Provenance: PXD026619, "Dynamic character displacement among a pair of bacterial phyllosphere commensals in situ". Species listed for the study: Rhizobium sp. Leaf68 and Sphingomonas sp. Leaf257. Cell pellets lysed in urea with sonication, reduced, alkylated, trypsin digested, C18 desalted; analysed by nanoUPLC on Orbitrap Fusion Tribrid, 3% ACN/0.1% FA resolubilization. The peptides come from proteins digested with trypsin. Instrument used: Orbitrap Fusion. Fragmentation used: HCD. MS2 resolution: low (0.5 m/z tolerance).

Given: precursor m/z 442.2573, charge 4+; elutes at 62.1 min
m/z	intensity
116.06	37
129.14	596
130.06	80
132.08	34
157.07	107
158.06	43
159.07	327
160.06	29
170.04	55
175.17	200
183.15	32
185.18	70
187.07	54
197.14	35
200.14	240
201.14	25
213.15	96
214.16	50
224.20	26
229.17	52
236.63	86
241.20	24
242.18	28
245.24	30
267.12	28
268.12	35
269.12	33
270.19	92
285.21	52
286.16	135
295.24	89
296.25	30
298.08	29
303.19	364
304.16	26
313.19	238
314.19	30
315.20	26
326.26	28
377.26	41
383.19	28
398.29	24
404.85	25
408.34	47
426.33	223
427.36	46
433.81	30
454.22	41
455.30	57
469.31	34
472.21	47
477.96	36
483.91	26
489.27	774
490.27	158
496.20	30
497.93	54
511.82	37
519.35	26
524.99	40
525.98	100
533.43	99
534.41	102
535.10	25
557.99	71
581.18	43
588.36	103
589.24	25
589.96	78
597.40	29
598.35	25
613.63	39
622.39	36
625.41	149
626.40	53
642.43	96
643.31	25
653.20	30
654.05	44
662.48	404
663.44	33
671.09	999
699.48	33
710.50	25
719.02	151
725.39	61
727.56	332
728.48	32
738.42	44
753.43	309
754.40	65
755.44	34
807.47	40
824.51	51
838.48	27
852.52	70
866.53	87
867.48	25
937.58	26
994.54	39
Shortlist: {"IAKIPERLEQVWQR": "99%"}
Molecular formula: C80H132N24O21 | Calculated monoisotopic mass: 1764.9999 Da | Precursor mass error: +0.1 ppm | Measured neutral mass: 1765.000 Da
Annotation:
671.09: y10++
489.27: y3
303.19: y2
727.56: y11++
159.07: immonium W
313.19: b3
426.33: b4
175.17: y1
490.27: y3 13C
286.16: y2-NH3
588.36: y4
525.98: b9++
270.19: b7+++
295.24: b3-H2O
185.18: b2
408.34: b4-H2O
427.36: b4 13C
622.39: y9++
589.24: y4 13C